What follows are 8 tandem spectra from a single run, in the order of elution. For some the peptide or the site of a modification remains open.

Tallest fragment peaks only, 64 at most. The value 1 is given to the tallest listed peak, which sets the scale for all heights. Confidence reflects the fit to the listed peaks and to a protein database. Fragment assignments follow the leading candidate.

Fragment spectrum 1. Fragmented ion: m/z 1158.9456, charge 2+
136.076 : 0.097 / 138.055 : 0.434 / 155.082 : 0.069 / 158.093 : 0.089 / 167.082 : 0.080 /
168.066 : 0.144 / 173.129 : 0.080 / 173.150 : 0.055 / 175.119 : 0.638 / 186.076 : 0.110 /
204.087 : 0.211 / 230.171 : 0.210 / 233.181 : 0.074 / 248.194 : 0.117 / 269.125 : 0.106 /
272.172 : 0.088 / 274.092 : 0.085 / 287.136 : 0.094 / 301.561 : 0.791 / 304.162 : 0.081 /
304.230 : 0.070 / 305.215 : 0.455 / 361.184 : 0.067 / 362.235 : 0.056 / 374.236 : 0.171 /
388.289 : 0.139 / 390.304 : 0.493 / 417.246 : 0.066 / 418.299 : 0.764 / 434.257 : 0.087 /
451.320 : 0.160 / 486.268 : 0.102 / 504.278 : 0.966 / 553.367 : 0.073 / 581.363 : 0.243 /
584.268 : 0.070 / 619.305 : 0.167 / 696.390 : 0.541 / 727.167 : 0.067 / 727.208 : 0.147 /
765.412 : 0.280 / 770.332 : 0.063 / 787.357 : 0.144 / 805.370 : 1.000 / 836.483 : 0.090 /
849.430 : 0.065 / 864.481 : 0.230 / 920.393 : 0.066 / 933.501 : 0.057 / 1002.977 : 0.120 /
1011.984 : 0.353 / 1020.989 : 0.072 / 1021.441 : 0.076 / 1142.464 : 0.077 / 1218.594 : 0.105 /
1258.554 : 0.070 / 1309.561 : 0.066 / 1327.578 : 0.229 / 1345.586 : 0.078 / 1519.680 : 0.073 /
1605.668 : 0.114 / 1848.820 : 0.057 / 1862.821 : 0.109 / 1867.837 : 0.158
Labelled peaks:
175.12 y1
304.16 y2
417.25 y3
504.28 y4
619.31 y5
805.37 y7
920.39 y8
1021.44 y9
418.30 b1
581.36 b2
696.39 b3
158.09 y1-17
287.14 y2-17
486.27 y4-18
787.36 y7-18
765.41 b4-98
864.48 b5-98
390.30 a1
553.37 a2
136.08 imm(Y)
305.22 tag ion
Possible sequences:
* [TMTpro]-LYDS[Phospho]VS[Phospho]S[Phospho]TDGEDSLER (80%)
* [TMTpro]-LYDS[Phospho]VSS[Phospho]T[Phospho]DGEDSLER (10%)
* [TMTpro]-LYDS[Phospho]VS[Phospho]ST[Phospho]DGEDSLER (5%)
Same sequence; the site is what is uncertain.

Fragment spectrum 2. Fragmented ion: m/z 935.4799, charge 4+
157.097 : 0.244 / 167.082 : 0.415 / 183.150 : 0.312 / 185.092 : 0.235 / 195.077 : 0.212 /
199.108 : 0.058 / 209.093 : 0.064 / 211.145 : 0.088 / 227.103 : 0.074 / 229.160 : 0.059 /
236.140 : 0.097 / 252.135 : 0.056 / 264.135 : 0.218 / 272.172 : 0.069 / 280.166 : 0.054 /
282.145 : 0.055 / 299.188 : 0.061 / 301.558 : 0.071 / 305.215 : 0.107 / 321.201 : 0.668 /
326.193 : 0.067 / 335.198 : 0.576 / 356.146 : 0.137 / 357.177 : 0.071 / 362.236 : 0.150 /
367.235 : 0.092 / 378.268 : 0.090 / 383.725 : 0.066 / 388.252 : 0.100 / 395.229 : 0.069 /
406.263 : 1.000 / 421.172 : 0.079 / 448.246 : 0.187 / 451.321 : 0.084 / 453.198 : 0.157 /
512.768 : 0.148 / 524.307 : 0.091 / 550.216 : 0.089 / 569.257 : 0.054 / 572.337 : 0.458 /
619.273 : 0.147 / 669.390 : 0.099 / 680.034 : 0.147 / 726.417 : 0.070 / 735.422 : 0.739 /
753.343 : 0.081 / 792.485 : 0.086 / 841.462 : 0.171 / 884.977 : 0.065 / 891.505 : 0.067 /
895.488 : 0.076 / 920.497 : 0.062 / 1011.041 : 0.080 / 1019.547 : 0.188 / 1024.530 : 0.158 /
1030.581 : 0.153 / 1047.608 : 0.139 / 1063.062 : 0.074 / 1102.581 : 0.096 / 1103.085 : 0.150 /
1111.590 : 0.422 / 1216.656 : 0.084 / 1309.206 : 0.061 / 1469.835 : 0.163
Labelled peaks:
272.17 y2
792.49 y7
1047.61 y10
524.31 y10^2
1469.84 y14
735.42 y14^2
841.46 y16^2
884.98 y17^2
920.50 y18^2
1019.55 y20^2
680.03 y20^3
1063.06 y21^2
1111.59 y22^2
1216.66 y24^2
406.26 b1
1030.58 y10-17
726.42 y14-18^2
1011.04 y20-17^2
1102.58 y22-18^2
1103.09 y22-17^2
572.34 b3-18
669.39 b4-18
895.49 b6-18
1024.53 b7-18
378.27 a1
157.10 int PS-28
167.08 int PS-18
183.15 int PL-28
185.09 int PS
199.11 int PT
209.09 int PE-18
211.15 int PL
227.10 int PE
264.14 int PSP-18
282.15 int PSP
356.15 int PEE
357.18 int SPTA
395.23 int PLPS
453.20 int PPEE
569.26 int PTASPN[Deamidated]
305.22 tag ion
Possible sequences:
* [TMTpro]-TPSPPEEPS[Phospho]PLPSPTASPN[Deamidated]HTLAPASPAPVRPR picked at isotope +1 (90%)
Share of listed intensity explained: 69%; Stretches of unproven order: P2-S9, P10-L11, P14-T15, P18-N19, H20-A23, P24-S26, P27-R31, P32-R33

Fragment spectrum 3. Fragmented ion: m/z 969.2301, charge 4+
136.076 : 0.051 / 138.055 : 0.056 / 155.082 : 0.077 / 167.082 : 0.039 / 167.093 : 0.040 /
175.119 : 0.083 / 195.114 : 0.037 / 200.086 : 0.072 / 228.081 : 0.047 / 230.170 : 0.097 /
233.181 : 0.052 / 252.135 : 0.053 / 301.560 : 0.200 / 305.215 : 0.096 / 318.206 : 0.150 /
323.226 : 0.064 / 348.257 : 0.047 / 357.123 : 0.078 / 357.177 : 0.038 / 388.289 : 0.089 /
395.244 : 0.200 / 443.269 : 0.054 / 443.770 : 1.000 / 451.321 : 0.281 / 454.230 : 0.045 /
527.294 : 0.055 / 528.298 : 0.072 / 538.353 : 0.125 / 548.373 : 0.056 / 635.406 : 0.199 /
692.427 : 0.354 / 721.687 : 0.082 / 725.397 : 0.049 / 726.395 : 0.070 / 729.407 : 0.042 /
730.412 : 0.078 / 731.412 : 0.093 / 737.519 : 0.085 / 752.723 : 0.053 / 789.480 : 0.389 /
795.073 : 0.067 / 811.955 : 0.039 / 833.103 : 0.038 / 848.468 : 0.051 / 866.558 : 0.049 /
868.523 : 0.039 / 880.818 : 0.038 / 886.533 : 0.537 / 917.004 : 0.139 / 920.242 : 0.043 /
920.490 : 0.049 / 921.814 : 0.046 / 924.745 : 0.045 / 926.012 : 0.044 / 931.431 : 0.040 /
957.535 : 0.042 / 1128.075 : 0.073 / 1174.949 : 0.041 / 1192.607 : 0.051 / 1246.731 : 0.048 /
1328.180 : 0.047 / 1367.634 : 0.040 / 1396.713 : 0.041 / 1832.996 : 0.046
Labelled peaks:
451.32 y1
538.35 y2
635.41 y3
318.21 y3^2
692.43 y4
789.48 y5
395.24 y5^2
886.53 y6
443.77 y6^2
737.52 b1
866.56 b2
868.52 y6-18
811.96 b9-98^2
926.01 b11-98^2
155.08 int PG
195.11 int PP
252.14 int PPG
357.18 int DQL
136.08 imm(Y)
305.22 tag ion
Possible sequences:
* [TMTpro]-K[TMTpro]ES[Phospho]LSESRDLDGS[Phospho]YDQLTGHPPGPSK[TMTpro] picked at isotope +1 (15%)
* [TMTpro]-K[TMTpro]ES[Phospho]LSESRDLDGSYDQLT[Phospho]GHPPGPSK[TMTpro] picked at isotope +1 (15%)
* [TMTpro]-K[TMTpro]ES[Phospho]LSESRDLDGSY[Phospho]DQLTGHPPGPSK[TMTpro] picked at isotope +1 (10%)
* [TMTpro]-K[TMTpro]ESLS[Phospho]ESRDLDGS[Phospho]YDQLTGHPPGPSK[TMTpro] picked at isotope +1 (10%)
Same sequence; the site is what is uncertain.

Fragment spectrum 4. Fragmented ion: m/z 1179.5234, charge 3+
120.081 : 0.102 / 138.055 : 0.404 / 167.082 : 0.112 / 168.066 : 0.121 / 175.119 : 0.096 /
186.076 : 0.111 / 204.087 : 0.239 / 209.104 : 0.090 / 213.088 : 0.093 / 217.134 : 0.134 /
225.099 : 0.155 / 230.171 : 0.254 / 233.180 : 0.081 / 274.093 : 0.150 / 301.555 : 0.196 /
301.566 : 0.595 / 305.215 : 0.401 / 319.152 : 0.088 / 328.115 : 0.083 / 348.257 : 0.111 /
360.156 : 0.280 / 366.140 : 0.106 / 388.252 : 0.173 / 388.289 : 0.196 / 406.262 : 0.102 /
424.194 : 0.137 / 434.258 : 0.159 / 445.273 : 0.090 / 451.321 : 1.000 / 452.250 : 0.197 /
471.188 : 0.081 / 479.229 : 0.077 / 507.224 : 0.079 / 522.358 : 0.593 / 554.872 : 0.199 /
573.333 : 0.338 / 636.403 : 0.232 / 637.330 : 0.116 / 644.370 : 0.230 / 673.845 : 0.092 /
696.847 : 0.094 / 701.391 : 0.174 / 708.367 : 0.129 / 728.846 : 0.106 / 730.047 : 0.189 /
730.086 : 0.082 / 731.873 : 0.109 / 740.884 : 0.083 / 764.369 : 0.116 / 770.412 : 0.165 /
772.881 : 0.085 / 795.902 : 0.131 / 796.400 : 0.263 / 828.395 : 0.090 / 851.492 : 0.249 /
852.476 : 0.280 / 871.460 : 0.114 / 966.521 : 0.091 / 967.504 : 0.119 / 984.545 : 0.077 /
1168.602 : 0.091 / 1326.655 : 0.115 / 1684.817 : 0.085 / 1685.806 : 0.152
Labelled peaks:
451.32 y1
522.36 y2
636.40 y3
852.48 y5
967.50 y6
1326.66 y9
1685.81 y12
452.25 b1
637.33 b3
708.37 b4
445.27 b2-64
573.33 b3-64
644.37 b4-64
701.39 b5-64
328.12 int PDD
360.16 int PFD
507.22 int PFDF
120.08 imm(F)
305.22 tag ion
Possible sequences:
* [TMTpro]-M[Oxidation]GQAGS[Phospho]TISNS[Phospho]HAQPFDFPDDSQ[Deamidated]NAK[TMTpro] picked at isotope +1 (30%)
* [TMTpro]-M[Oxidation]GQAGS[Phospho]TISNS[Phospho]HAQPFDFPDDSQNAK[TMTpro] picked at isotope +2 (10%)
* [TMTpro]-M[Oxidation]GQAGS[Phospho]TIS[Phospho]NSHAQPFDFPDDSQNAK[TMTpro] picked at isotope +2 (10%)
* [TMTpro]-M[Oxidation]GQAGS[Phospho]T[Phospho]ISNSHAQPFDFPDDSQNAK[TMTpro] picked at isotope +2 (10%)

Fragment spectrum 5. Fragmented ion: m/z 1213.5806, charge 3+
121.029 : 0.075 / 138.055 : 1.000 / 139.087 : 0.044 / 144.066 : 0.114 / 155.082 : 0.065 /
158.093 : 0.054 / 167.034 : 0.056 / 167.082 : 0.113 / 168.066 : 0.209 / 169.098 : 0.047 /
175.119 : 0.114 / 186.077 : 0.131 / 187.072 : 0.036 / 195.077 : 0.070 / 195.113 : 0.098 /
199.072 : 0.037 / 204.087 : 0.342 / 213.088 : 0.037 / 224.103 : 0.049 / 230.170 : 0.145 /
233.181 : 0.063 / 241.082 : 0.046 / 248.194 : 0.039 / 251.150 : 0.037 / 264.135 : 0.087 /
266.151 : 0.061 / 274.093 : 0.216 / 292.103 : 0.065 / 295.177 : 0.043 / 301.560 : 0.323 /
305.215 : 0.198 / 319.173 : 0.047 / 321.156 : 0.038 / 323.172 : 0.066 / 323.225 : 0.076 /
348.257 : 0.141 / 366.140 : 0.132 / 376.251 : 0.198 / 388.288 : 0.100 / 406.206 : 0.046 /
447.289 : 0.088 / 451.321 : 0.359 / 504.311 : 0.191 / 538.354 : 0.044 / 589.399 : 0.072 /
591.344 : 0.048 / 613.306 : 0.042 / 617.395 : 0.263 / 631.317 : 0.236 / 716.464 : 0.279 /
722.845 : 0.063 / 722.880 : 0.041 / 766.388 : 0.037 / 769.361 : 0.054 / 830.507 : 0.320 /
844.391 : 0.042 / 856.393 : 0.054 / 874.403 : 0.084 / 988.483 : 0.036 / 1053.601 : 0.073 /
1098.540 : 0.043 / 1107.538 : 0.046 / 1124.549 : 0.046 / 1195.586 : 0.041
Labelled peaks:
175.12 y1
319.17 y3
406.21 y4
631.32 y6
376.25 b1
447.29 b2
504.31 b3
617.40 b4
716.46 b5
830.51 b6
158.09 y1-17
613.31 y6-18
874.40 y9-98
1124.55 y11-98
1053.60 b9-98
348.26 a1
589.40 a4
305.22 tag ion
Possible sequences:
* [TMTpro]-AAGLVNPGS[Phospho]PPPPTQQNQYIHISSS[Phospho]PQSSGR picked at isotope +2 (55%)
* [TMTpro]-AAGLVNPGS[Phospho]PPPPTQQNQYIHIS[Phospho]SSPQSSGR picked at isotope +2 (10%)
* [TMTpro]-AAGLVNPGSPPPPTQQNQY[Phospho]IHISSS[Phospho]PQSSGR picked at isotope +2 (10%)
* [TMTpro]-AAGLVNPGS[Phospho]PPPPTQQNQYIHISS[Phospho]SPQSSGR picked at isotope +2 (5%)
Same sequence; the site is what is uncertain.

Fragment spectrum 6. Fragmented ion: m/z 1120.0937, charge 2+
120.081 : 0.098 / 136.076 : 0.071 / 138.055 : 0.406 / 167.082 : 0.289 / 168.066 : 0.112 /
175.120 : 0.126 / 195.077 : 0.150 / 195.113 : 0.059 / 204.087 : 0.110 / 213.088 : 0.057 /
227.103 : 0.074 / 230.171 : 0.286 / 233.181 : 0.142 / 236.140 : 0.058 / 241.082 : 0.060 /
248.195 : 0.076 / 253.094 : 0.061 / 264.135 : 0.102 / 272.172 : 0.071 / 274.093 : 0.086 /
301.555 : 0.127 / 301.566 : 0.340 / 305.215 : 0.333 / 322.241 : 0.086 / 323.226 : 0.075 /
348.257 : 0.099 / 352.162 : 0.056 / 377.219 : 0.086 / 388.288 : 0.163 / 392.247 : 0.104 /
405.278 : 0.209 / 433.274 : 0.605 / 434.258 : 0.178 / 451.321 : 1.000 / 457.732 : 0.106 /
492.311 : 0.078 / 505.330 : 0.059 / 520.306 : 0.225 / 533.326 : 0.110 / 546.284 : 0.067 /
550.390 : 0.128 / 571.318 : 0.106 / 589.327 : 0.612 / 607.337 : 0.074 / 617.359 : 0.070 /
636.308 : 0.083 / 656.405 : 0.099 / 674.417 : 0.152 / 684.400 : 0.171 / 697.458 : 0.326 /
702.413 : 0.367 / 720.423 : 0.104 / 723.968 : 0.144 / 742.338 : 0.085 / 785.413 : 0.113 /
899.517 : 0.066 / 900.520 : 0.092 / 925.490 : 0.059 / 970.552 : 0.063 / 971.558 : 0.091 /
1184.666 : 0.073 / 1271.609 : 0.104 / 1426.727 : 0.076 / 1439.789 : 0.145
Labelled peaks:
451.32 y1
550.39 y2
697.46 y3
899.52 y5
970.55 y6
433.27 b1
520.31 b2
607.34 b3
720.42 b4
589.33 b3-18
702.41 b4-18
405.28 a1
492.31 a2
120.08 imm(F)
305.22 tag ion
900.52 y5 13C
971.56 y6 13C
Possible sequences:
* [TMTpro]-QSSLPGT[Phospho]GGVASDFVK[TMTpro] picked at isotope +1 (85%)
* [TMTpro]-QSS[Phospho]LPGTGGVASDFVK[TMTpro] picked at isotope +1 (10%)
Same sequence; the site is what is uncertain.
Share of listed intensity explained: 45%; Stretches of unproven order: P5-V10, S12-D13

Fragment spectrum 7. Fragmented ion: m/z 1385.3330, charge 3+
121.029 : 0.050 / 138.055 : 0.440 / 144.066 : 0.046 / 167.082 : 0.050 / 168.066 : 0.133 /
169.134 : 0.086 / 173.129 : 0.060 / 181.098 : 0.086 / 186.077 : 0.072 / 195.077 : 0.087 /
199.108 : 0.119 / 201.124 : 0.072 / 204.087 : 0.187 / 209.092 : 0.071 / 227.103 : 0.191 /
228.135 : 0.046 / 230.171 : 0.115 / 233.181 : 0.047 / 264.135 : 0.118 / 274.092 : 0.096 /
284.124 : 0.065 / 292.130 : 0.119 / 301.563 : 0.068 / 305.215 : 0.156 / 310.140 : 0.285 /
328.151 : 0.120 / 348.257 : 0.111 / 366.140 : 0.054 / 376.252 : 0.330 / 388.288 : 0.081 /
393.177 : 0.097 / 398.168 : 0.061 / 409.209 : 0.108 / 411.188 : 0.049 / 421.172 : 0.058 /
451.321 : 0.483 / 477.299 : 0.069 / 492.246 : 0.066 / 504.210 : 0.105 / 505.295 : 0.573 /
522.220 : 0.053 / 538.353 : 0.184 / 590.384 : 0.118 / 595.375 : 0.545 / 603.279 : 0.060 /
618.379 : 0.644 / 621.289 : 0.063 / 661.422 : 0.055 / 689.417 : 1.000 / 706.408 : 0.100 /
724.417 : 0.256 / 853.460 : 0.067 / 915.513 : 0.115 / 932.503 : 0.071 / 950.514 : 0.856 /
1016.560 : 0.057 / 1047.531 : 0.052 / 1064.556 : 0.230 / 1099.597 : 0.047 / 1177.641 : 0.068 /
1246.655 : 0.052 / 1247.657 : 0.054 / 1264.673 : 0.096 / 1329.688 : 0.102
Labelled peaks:
451.32 y1
538.35 y2
595.38 y3
724.42 y4
853.46 y5
950.51 y6
1064.56 y7
1177.64 y8
1264.67 y9
376.25 b1
505.30 b2
618.38 b3
689.42 b4
915.51 b6
1016.56 b7
1246.66 b9
706.41 y4-18
932.50 y6-18
1047.53 y7-17
1247.66 y9-17
1099.60 b8-18
1329.69 b10-98
348.26 a1
477.30 a2
590.38 a3
661.42 a4
173.13 int TV-28
199.11 int PE-28
201.12 int TV
209.09 int PE-18
227.10 int PE
228.14 int VQ
310.14 int PET-18
328.15 int PET
305.22 tag ion
Possible sequences:
* [TMTpro]-AELAPETTET[Phospho]PVET[Phospho]PETVQATDLSLNPEEGSK[TMTpro] picked at isotope +2 (55%)
* [TMTpro]-AELAPETTET[Phospho]PVETPETVQAT[Phospho]DLSLNPEEGSK[TMTpro] picked at isotope +2 (15%)
* [TMTpro]-AELAPETTET[Phospho]PVETPET[Phospho]VQATDLSLNPEEGSK[TMTpro] picked at isotope +2 (15%)
Same sequence; the site is what is uncertain.

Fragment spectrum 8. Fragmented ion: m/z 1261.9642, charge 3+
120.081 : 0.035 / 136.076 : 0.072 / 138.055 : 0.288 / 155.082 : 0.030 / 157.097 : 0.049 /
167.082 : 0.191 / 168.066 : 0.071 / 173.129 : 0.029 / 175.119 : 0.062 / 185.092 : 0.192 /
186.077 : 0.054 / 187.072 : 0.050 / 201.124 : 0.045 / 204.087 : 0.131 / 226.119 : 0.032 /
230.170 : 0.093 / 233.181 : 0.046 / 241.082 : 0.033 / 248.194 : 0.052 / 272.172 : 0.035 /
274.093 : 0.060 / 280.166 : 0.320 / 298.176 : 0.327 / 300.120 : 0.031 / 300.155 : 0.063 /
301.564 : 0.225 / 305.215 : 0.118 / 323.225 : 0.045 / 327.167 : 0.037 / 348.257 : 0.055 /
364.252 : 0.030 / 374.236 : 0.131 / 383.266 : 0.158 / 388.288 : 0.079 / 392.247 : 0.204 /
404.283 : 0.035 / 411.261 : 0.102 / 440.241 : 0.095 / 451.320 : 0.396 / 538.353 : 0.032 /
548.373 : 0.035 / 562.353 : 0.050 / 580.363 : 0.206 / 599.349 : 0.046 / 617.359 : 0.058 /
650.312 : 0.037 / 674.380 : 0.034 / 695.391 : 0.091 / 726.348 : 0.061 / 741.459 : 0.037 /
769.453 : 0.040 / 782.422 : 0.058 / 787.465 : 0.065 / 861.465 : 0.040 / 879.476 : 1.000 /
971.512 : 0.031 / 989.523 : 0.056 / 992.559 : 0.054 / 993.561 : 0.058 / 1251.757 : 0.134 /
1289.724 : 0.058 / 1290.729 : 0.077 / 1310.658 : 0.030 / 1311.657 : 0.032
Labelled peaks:
451.32 y1
580.36 y2
695.39 y3
782.42 y4
879.48 y5
440.24 y5^2
992.56 y6
1289.72 y9
392.25 b1
617.36 b3
674.38 b4
787.47 b5
989.52 b7
1310.66 b10
562.35 y2-18
861.47 y5-18
599.35 b3-18
769.45 b5-18
971.51 b7-18
364.25 a1
157.10 int PS-28
167.08 int PS-18
173.13 int LS-28
185.09 int PS
187.07 int GE
201.12 int LS
226.12 int PQ
280.17 int IPS-18
298.18 int IPS
300.12 int PSD
300.16 int LGE
411.26 int IPSL
136.08 imm(Y)
305.22 tag ion
993.56 y6 13C
1290.73 y9 13C
1311.66 b10 13C
Possible sequences:
* [TMTpro]-SPQGLSDTGYSSDGISGS[Phospho]LGEIPSLIPSDEK[TMTpro] picked at isotope +2 (25%)
* [TMTpro]-SPQGLSDTGYSSDGIS[Phospho]GSLGEIPSLIPSDEK[TMTpro] picked at isotope +2 (20%)
* [TMTpro]-SPQGLSDTGYSS[Phospho]DGISGSLGEIPSLIPSDEK[TMTpro] picked at isotope +2 (20%)
* [TMTpro]-SPQGLSDTGYS[Phospho]SDGISGSLGEIPSLIPSDEK[TMTpro] picked at isotope +2 (15%)
Same sequence; the site is what is uncertain.

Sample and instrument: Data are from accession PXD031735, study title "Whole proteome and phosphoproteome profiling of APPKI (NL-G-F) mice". This sample is of Mus musculus origin. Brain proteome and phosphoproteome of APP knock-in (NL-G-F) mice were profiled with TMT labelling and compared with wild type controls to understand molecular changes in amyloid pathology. Experimental condition: material: brain. Proteins were subjected to digestion with trypsin. Note that the data were acquired on Q Exactive HF with HCD fragmentation.